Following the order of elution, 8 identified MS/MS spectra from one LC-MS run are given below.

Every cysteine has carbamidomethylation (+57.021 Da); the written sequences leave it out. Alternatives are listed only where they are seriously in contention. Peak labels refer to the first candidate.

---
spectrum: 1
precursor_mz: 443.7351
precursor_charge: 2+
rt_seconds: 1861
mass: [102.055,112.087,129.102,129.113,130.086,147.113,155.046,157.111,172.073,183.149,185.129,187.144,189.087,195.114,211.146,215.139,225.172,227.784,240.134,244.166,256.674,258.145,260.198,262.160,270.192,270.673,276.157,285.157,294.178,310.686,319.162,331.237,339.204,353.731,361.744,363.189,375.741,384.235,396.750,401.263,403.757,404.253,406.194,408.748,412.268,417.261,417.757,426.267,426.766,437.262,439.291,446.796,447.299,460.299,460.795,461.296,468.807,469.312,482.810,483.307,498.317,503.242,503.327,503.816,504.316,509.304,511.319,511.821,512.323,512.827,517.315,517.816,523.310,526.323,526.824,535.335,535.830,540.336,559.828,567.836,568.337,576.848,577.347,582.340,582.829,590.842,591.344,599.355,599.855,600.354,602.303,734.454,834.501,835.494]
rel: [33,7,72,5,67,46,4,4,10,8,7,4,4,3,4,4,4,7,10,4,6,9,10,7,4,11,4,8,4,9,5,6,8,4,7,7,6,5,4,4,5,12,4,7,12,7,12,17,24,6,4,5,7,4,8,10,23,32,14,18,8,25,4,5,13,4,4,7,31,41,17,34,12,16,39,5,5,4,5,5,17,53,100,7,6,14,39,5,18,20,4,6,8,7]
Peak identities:
  129.102 y1-H2O+
  130.086 y1-NH3+
  147.113 y1+
  155.046 b2-NH3+
  172.073 b2+
  285.157 b3+
  319.162 y3+
  406.194 y4+
  503.242 y5+
Peptide: GNLVPSDGK
Estimated probability: 0.90
Molecular formula: C37H63N11O14
Share of listed intensity explained: 19%
From protein: Titin (Ttn, A2ASS6)
Observed mass: 885.456 Da

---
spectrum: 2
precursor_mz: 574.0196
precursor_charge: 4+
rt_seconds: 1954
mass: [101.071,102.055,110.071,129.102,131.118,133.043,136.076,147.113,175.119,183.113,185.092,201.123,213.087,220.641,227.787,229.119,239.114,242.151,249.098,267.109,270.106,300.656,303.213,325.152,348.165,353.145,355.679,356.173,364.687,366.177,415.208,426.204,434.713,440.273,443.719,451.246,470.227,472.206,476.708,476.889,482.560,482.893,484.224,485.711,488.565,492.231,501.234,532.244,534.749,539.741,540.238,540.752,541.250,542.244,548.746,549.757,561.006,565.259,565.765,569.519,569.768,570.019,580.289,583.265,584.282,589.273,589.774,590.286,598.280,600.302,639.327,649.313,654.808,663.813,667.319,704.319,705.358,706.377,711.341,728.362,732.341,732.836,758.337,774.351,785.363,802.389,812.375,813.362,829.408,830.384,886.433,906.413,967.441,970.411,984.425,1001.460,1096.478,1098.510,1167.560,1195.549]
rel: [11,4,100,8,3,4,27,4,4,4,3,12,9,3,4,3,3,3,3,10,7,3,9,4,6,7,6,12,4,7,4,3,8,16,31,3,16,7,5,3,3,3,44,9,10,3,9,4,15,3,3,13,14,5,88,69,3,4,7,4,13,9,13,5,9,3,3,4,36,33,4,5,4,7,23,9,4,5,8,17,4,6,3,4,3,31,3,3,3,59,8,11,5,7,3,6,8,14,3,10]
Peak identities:
  101.071 immonium Q
  102.055 immonium E
  110.071 immonium H
  129.102 y1-H2O+
  133.043 immonium C(cam)
  136.076 immonium Y
  147.113 y1+
  185.092 internal-PD-CO
  201.123 internal-EV-CO
  213.087 internal-PD
  220.641 y3++
  229.119 internal-EV
  239.114 internal-HE-CO
  249.098 internal-HE-H2O
  267.109 internal-HE
  270.106 internal-PDG
  300.656 y4++
  303.213 y2+
  348.165 internal-HEV-H2O
  356.173 y5-NH3++
  364.687 y5++
  366.177 internal-HEV
  415.208 y6++
  434.713 y7-H2O++
  440.273 y3+
  443.719 y7++
  451.246 b3+
  484.224 b7++
  488.565 y12+++
  492.231 y8-H2O++
  501.234 y8++
  539.741 b8-H2O++
  540.238 b8-NH3++
  540.752 y9-H2O++
  541.250 y9-NH3++
  548.746 b8++
  549.757 y9++
  565.259 b14+++
  569.519 p-H2O++++
  569.768 p-NH3++++
  570.019 p-NH3++++ isotope
  580.289 b4+
  589.273 b9-H2O++
  589.774 b9-H2O++ isotope
  590.286 y10-H2O++
  598.280 b9++
  600.302 y4+
  639.327 a5+
  649.313 b5-H2O+
  654.808 y11-H2O++
  663.813 y11++
  667.319 b5+
  704.319 b11++
  711.341 y5-NH3+
  728.362 y5+
  732.341 y12++
  732.836 b12++
  774.351 b13-H2O++
  802.389 a6+
  812.375 b6-H2O+
  813.362 b6-NH3+
  829.408 y6+
  830.384 b6+
  886.433 y7+
  967.441 b7+
  984.425 y8-NH3+
  1001.460 y8+
  1096.478 b8+
  1098.510 y9+
  1167.560 a9+
  1195.549 b9+
Peptide: RFFESYHEVPDGTQCHRK
Estimated probability: 0.99
Molecular formula: C100H145N31O30S
Share of listed intensity explained: 85%
From protein: NADH dehydrogenase [ubiquinone] 1 alpha subcomplex subunit 11 (Ndufa11, Q9D8B4)
Observed mass: 2292.049 Da

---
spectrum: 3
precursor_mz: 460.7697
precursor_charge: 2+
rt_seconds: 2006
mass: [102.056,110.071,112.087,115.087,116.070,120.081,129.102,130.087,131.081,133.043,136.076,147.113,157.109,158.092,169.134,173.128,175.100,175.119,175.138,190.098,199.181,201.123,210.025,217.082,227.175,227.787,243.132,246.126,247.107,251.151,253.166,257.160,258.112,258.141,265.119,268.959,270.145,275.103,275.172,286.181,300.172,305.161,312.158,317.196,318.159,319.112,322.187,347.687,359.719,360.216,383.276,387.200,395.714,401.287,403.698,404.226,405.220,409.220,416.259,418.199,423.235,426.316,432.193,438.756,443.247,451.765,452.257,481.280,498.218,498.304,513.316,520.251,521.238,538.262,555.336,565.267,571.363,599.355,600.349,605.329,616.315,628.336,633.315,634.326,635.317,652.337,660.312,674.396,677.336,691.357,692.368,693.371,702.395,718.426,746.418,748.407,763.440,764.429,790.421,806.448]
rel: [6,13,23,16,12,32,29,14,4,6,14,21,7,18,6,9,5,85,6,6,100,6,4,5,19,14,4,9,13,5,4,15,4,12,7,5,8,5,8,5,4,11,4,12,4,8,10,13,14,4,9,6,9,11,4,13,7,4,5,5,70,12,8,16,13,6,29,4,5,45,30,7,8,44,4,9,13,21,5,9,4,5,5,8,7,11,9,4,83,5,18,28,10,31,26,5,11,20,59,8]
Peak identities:
  112.087 immonium R-NH3
  120.081 immonium F
  157.109 y1-H2O+
  158.092 y1-NH3+
  175.119 y1+
  199.181 a2+
  217.082 internal-DT
  227.175 b2+
  305.161 y2-NH3+
  322.187 y2+
  347.687 y5++
  383.276 b3+
  395.714 y6-NH3++
  404.226 y6++
  405.220 y3-H2O+
  423.235 y3+
  451.765 p-H2O++
  452.257 p-NH3++
  481.280 b4-NH3+
  498.304 b4+
  520.251 y4-H2O+
  521.238 y4-NH3+
  538.262 y4+
  599.355 b5+
  677.336 y5-NH3+
  718.426 a6+
  746.418 b6+
  790.421 y6-NH3+
Peptide: LIRDTFR
Estimated probability: 0.99
Molecular formula: C41H69N13O11
Share of listed intensity explained: 54%
From protein: Glutaryl-CoA dehydrogenase, mitochondrial (Gcdh, Q60759)
Observed mass: 919.525 Da

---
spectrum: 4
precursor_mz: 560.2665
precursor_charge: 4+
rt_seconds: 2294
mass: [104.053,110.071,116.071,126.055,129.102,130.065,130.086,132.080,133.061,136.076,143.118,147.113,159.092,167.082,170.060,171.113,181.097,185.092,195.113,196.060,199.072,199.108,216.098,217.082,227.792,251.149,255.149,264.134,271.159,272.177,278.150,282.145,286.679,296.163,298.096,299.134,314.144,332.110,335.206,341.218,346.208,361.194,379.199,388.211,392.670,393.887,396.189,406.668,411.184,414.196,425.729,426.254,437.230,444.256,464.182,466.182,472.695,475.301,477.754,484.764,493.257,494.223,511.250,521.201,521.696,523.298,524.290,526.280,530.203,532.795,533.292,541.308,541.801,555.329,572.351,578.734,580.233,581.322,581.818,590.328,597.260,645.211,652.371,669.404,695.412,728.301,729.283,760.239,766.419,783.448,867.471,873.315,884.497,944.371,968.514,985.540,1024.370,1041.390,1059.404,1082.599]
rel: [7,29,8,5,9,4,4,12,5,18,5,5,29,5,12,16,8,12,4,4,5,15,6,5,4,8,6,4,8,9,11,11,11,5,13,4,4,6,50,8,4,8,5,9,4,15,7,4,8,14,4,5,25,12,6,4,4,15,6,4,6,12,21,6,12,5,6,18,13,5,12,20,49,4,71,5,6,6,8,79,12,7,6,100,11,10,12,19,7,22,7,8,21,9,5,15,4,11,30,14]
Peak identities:
  104.053 immonium M
  110.071 immonium H
  129.102 y1-H2O+
  130.086 y1-NH3+
  147.113 y1+
  159.092 immonium W
  171.113 internal-PT-CO
  181.097 internal-PT-H2O
  195.113 internal-PP
  199.072 internal-TD-H2O
  199.108 internal-PT
  216.098 internal-TN
  217.082 internal-TD
  251.149 internal-LH
  272.177 a2+
  278.150 internal-PPT-H2O
  286.679 y5++
  296.163 internal-PPT
  298.096 internal-HC
  299.134 b4++
  332.110 internal-TDD
  335.206 y6++
  393.887 y11+++
  411.184 internal-LHC
  414.196 internal-PTTN
  437.230 b3+
  472.695 b7++
  475.301 y4+
  484.764 y9-NH3++
  511.250 internal-PPTTN
  521.201 b8-H2O++
  523.298 internal-PPTAR
  530.203 b8++
  532.795 y10-H2O++
  533.292 y10-NH3++
  541.801 y10++
  555.329 y5-NH3+
  572.351 y5+
  578.734 b9++
  581.322 y11-H2O++
  581.818 y11-NH3++
  590.328 y11++
  597.260 b4+
  669.404 y6+
  728.301 b5+
  766.419 y7-NH3+
  783.448 y7+
  867.471 y8-NH3+
  884.497 y8+
  944.371 b7+
  968.514 y9-NH3+
  985.540 y9+
  1041.390 b8-H2O+
  1059.404 b8+
  1082.599 y10+
Peptide: WLHCMTDDPPTTNPPTARK
Estimated probability: 0.99
Molecular formula: C96H148N28O30S2
Share of listed intensity explained: 71%
From protein: NADH dehydrogenase [ubiquinone] 1 alpha subcomplex subunit 12 (Ndufa12, Q7TMF3)
Observed mass: 2237.037 Da

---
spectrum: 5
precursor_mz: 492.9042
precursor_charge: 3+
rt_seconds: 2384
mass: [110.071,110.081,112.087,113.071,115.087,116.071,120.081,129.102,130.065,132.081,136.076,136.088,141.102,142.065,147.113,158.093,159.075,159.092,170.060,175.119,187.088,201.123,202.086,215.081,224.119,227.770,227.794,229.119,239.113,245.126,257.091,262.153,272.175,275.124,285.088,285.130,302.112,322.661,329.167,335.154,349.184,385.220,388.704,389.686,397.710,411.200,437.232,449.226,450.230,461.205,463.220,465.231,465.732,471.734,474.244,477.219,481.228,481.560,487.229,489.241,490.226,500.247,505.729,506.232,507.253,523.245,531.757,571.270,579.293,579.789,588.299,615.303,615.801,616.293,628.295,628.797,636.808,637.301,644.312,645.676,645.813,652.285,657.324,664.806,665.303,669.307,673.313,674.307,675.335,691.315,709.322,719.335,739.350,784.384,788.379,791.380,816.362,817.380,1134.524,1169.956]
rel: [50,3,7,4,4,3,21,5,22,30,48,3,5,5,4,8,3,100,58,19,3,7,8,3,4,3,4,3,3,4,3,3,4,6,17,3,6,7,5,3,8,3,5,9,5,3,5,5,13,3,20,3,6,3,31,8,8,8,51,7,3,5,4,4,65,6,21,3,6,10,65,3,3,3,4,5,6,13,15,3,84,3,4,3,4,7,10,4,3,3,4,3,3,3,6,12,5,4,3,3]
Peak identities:
  110.071 immonium H
  112.087 immonium R-NH3
  120.081 immonium F
  158.093 y1-NH3+
  159.075 internal-GT
  159.092 immonium W
  175.119 y1+
  201.123 internal-DL-CO
  229.119 internal-DL
  245.126 y2-NH3+
  262.153 y2+
  302.112 b2+
  322.661 y6++
  335.154 b5-NH3++
  349.184 y3+
  385.220 internal-LDR
  450.230 y4+
  465.732 y8-NH3++
  474.244 y8++
  477.219 b7-NH3++
  487.229 p-NH3+++
  489.241 y5-H2O+
  490.226 y5-NH3+
  500.247 internal-DLDR
  505.729 b8-NH3++
  506.232 b8-NH3++ isotope
  507.253 y5+
  523.245 y9-NH3++
  531.757 y9++
  579.293 y10-H2O++
  579.789 y10-NH3++
  588.299 y10++
  636.808 y11-H2O++
  637.301 y11-NH3++
  644.312 y6+
  645.813 y11++
  791.380 y7+
  816.362 b6-NH3+
Peptide: WDLDRFHGTSSR
Estimated probability: 0.99
Molecular formula: C64H93N21O20
Share of listed intensity explained: 62%
From protein: Carbamoyl-phosphate synthase [ammonia], mitochondrial (Cps1, Q8C196)
Observed mass: 1475.691 Da

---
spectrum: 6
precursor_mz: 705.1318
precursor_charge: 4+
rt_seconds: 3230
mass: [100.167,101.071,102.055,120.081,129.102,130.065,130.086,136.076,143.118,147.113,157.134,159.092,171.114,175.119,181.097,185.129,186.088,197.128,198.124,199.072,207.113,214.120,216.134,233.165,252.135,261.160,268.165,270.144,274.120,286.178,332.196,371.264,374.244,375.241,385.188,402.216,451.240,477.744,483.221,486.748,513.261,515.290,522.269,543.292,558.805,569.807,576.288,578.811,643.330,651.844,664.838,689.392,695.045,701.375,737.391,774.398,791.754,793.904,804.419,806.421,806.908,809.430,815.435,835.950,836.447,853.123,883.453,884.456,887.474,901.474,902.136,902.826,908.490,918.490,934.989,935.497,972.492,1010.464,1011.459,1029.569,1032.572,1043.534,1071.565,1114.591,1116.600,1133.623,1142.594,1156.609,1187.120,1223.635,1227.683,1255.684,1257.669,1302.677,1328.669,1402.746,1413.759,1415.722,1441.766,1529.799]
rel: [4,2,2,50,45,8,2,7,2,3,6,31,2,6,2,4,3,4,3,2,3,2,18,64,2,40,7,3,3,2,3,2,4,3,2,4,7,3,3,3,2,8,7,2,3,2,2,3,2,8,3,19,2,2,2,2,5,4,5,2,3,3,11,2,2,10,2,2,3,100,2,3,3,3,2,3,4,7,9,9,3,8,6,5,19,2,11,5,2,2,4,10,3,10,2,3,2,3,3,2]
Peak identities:
  101.071 immonium Q
  120.081 immonium F
  136.076 immonium Y
  143.118 internal-AV-CO
  157.134 internal-IA-CO
  159.092 immonium W
  171.114 internal-AV
  175.119 y1+
  185.129 internal-IA
  186.088 internal-QG
  198.124 internal-SK-H2O
  216.134 internal-SK
  233.165 a2+
  252.135 internal-PTA-H2O
  261.160 b2+
  270.144 internal-PTA
  274.120 internal-WS
  332.196 internal-FIA
  374.244 b3+
  375.241 y3+
  402.216 internal-WSK
  451.240 y8++
  515.290 y9++
  558.805 y10++
  643.330 y11-NH3++
  651.844 y11++
  689.392 y6+
  701.375 y12++
  737.391 y20+++
  791.754 y21+++
  804.419 y7+
  815.435 y22+++
  835.950 y15++
  836.447 y15++ isotope
  853.123 y23+++
  883.453 y8-H2O+
  884.456 y8-NH3+
  901.474 y8+
  902.136 y24+++
  934.989 y17++
  935.497 y17++ isotope
  1029.569 y9+
  1116.600 y10+
  1156.609 b21-H2O++
  1187.120 y21++
  1302.677 y11+
Peptide: LFIAYQGRPTPTAVWSKPDSNLSIR
Estimated probability: 0.99
Molecular formula: C129H201N35O36
Share of listed intensity explained: 68%
From protein: Titin (Ttn, A2ASS6)
Observed mass: 2816.498 Da

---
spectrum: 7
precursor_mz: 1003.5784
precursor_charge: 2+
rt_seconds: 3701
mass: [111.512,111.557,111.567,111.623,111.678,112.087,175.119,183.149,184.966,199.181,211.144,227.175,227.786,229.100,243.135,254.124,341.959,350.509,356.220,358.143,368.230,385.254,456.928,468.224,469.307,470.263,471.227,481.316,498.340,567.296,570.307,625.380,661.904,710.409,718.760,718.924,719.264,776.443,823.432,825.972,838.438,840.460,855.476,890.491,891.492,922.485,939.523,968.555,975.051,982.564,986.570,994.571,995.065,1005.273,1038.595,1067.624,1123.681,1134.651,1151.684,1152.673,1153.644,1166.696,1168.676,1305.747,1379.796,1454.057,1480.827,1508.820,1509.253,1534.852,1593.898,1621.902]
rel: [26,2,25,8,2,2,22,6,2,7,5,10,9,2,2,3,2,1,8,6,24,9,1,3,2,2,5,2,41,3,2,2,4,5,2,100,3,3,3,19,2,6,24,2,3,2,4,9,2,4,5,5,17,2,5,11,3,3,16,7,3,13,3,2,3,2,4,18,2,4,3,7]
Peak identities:
  112.087 immonium R-NH3
  175.119 y1+
  183.149 internal-LP-CO
  199.181 a2+
  211.144 internal-LP
  227.175 b2+
  229.100 internal-PM
  243.135 internal-LE
  356.220 b3+
  358.143 internal-PME
  368.230 y3-NH3+
  385.254 y3+
  470.263 b8++
  471.227 internal-LPME
  481.316 y4-NH3+
  498.340 y4+
  570.307 b5+
  661.904 y11++
  710.409 y12-NH3++
  718.924 y12++
  776.443 y13++
  823.432 b7-NH3+
  825.972 y14++
  838.438 y7-NH3+
  840.460 b7+
  855.476 y7+
  890.491 y15++
  922.485 b8-NH3+
  939.523 b8+
  968.555 y8+
  994.571 p-H2O++
  995.065 p-NH3++
  1038.595 b9+
  1067.624 y9+
  1123.681 a10+
  1134.651 b10-NH3+
  1151.684 b10+
  1166.696 y10+
  1305.747 y11-NH3+
  1379.796 b12+
  1480.827 a13+
  1508.820 b13+
  1534.852 y13-NH3+
  1593.898 a14+
  1621.902 b14+
Peptide: LLEVDNRVVLPMELPIR
Estimated probability: 0.99
Molecular formula: C90H156N24O25S
Share of listed intensity explained: 78%
Observed mass: 2005.142 Da

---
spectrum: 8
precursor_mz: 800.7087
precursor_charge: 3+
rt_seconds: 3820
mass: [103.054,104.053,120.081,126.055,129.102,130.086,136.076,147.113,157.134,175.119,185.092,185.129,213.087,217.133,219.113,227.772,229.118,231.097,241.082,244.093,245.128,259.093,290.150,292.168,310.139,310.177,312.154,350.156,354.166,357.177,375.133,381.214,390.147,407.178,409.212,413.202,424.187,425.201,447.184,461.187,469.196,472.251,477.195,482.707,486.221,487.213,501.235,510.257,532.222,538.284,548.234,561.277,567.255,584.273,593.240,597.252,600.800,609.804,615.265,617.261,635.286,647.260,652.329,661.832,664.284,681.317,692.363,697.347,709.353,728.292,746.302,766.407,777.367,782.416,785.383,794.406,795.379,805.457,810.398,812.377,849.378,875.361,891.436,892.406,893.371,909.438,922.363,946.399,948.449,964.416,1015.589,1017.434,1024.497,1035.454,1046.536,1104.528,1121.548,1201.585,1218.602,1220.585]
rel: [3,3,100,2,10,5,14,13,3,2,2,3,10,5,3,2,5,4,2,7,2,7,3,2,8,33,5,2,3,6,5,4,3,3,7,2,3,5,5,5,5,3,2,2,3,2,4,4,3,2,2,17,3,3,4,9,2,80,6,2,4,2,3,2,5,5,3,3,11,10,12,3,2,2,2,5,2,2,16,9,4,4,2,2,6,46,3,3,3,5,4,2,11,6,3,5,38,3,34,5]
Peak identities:
  104.053 immonium M
  120.081 immonium F
  129.102 y1-H2O+
  130.086 y1-NH3+
  136.076 immonium Y
  147.113 y1+
  185.092 internal-PD-CO
  213.087 internal-PD
  217.133 internal-FP-CO
  219.113 internal-FA
  229.118 internal-ID
  231.097 a2+
  241.082 b2-H2O+
  244.093 internal-DQ
  245.128 internal-FP
  259.093 b2+
  290.150 internal-FAA
  292.168 y2-H2O+
  310.139 internal-PPD
  310.177 y2+
  312.154 internal-PDV
  350.156 internal-MFA
  354.166 b3-H2O+
  357.177 internal-IDQ
  375.133 internal-DQM
  407.178 internal-QMF
  409.212 internal-PPDV
  413.202 internal-PDVT
  425.201 y3+
  469.196 b4-H2O+
  486.221 internal-EIDQ
  510.257 internal-PPDVT
  538.284 y4+
  561.277 y10++
  597.252 b5-H2O+
  600.800 y11-H2O++
  609.804 y11++
  615.265 b5+
  652.329 y5+
  709.353 y6+
  728.292 b6-H2O+
  746.302 b6+
  810.398 y7+
  875.361 b7-H2O+
  893.371 b7+
  946.399 b8-H2O+
  948.449 y17-H2O++
  964.416 b8+
  1017.434 b9-H2O+
  1024.497 y9+
  1035.454 b9+
  1104.528 y10-NH3+
  1121.548 y10+
  1201.585 y11-NH3+
  1218.602 y11+
Peptide: EEIDQMFAAFPPDVTGNLDYK
Estimated probability: 0.99
Molecular formula: C108H158N24O36S
Share of listed intensity explained: 75%
From protein: Myosin regulatory light chain 2, ventricular/cardiac muscle isoform (Myl2, P51667)
Observed mass: 2399.104 Da

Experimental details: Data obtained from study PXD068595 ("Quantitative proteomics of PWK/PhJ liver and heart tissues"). Organism(s): Mus musculus. The sample: strain: PWK/PhJ; material: heart. Digestion protease: trypsin. These are HCD spectra acquired on Orbitrap Exploris 480.